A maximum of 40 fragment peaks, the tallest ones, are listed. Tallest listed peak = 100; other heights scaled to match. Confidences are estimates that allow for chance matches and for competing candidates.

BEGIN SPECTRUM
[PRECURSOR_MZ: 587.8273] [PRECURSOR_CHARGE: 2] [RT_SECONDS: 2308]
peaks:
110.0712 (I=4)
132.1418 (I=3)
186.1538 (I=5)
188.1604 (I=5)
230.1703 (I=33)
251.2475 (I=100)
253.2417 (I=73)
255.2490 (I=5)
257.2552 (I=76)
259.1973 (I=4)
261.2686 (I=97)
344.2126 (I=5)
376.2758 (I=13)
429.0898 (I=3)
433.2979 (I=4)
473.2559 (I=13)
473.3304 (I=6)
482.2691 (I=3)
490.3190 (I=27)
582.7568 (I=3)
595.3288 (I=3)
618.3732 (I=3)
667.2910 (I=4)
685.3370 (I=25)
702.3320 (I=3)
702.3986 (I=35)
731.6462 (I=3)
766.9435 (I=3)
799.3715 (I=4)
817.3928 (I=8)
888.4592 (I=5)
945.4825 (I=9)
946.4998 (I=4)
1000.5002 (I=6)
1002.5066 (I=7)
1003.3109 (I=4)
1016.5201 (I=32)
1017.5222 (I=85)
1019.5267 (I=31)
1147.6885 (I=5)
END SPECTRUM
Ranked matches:
#1 [TMT6plex]-GGEPDGGK[TMT6plex] (0.99)
PTMs: a TMT 6/10/11-plex tag on the N-terminus and a TMT 6/10/11-plex tag on K8
Formula: C44[13C]8H85N11[15N]2O17
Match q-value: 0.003
From protein: Myosin I (MGAL_10B069192, A0A8B6C3L8)
Residues: 192-199
Protein's organism: Mytilus galloprovincialis
Observed mass: 1173.640 Da
Residues whose order the peaks leave open: P4-D5
What each peak is: 230.1703 = whole tag | 259.1973 = a1 | 344.2126 = b2 | 376.2758 = y1 | 433.2979 = y2 | 473.2559 = b3 | 490.3190 = y3 | 685.3370 = b5 | 702.3986 = y5 | 799.3715 = b7 | 888.4592 = y7

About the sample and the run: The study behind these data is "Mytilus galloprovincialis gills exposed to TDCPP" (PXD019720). The sample was sourced from Mytilus galloprovincialis. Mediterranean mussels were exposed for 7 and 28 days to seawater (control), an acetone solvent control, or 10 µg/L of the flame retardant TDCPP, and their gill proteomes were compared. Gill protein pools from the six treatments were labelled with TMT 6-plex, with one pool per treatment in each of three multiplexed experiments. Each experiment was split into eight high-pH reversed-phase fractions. Sample details: run type: fraction series; material: gills; mixed conditions: control, solvent control (acetone) and TDCPP 10 µg/L at 7 and 28 days; extract: high pH reversed-phase peptide fraction; fraction: fraction 1. enzyme=trypsin. The instrument in this experiment was LTQ Orbitrap Elite.